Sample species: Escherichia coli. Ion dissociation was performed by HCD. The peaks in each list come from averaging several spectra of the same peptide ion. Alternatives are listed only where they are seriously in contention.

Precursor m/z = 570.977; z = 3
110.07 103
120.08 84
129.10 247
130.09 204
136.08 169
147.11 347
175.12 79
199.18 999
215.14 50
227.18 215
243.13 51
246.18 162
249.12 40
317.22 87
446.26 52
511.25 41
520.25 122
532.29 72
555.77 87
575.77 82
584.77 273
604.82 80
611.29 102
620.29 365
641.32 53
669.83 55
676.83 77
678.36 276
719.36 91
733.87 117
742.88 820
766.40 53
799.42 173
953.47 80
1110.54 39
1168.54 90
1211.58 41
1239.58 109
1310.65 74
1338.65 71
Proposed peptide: LIEFVRPHGSEEAVK [0.99]
Explained intensity: 68%
Cleavages seen: 10 of 14
Ion assignments: [(147.11, "y1"), (246.18, "y2"), (317.22, "y3"), (446.26, "y4"), (719.36, "y7"), (953.47, "y9"), (604.82, "y11^2+"), (678.36, "y12^2+"), (742.88, "y13^2+"), (799.42, "y14^2+"), (227.18, "b2"), (129.10, "y1-H2O"), (130.09, "y1-NH3"), (733.87, "y13-H2O^2+"), (199.18, "a2"), (215.14, "int(IE-CO)"), (243.13, "int(IE)"), (532.29, "int(EFVR)"), (110.07, "immonium H"), (120.08, "immonium F")]